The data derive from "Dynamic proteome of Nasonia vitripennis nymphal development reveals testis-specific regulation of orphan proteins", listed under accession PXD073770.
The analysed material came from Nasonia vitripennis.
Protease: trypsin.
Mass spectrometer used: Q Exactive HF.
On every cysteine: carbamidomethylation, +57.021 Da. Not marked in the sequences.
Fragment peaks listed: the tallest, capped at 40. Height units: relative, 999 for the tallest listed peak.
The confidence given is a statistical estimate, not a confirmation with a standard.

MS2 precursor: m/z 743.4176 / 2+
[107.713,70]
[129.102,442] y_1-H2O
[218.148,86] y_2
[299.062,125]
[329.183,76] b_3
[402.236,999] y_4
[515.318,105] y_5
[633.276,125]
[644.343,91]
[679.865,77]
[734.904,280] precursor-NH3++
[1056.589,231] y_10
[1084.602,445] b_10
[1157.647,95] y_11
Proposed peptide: KAETAEKNVLPSAK, strong
Monoisotopic mass: 1484.8199 Da; Mass error: +0.5 ppm; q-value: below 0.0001; Neutral mass: 1484.821 Da